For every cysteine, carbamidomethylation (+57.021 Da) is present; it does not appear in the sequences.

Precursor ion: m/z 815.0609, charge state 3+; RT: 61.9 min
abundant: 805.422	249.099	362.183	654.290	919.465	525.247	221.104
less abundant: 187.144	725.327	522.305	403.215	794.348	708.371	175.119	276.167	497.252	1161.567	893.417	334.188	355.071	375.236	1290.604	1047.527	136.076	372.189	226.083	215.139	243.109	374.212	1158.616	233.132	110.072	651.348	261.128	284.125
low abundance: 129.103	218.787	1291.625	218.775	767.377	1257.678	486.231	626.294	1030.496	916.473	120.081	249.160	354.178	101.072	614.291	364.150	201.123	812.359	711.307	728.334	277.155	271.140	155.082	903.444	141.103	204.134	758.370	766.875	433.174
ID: [-17.0265]-QHLYEASVK[+114.0429]ENQNPGEFVTR [99%]
Modified residues: cyclisation to pyroglutamate on the N-terminus and a diglycine remnant of ubiquitin on K9
Precursor mass error: +1.8 ppm
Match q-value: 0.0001
Neutral mass: 2442.161 Da
Stretches of unproven order: Q1-H2
Marked peaks:
y7: 805.422
b2: 249.099
b3: 362.183
b5: 654.290
y8: 919.465
b4: 525.247
a2: 221.104
b6: 725.327
y4: 522.305
y7++: 403.215
b7-H2O: 794.348
y6: 708.371
y1: 175.119
y2: 276.167
a4: 497.252
y10: 1161.567
b8-H2O: 893.417
a3: 334.188
y3: 375.236
y11: 1290.604
y9: 1047.527
Y immonium: 136.076
int K[+114.0429]E: 372.189
int NQ: 243.109
H immonium: 110.072
y5: 651.348
int PGE: 284.125
y12++ 13C: 767.377
int K[+114.0429]EN: 486.231
a5: 626.294
y9-NH3: 1030.496
F immonium: 120.081
int LY-CO: 249.160
int K[+114.0429]E-H2O: 354.178
Q immonium: 101.072
int K[+114.0429]ENQ: 614.291
int YEA: 364.150
int VT: 201.123
b7: 812.359
int LY: 277.155
int PG: 155.082
y12-NH3++: 758.370
y12++: 766.875

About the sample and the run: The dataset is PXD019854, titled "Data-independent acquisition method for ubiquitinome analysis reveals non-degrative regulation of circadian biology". The sample analysed here came from Homo sapiens. Recorded for this sample: strain: U2OS; material: cells; treatment: MG132 (proteasome inhibitor); dose: 10 µM; time: 4 h; medium: DMEM with 10% fetal bovine serum; extract: diGly (K-ε-GG) antibody enrichment; fraction: pool P2. For digestion, trypsin was used. Mass spectrometer: Q Exactive. Fragmentation method: HCD.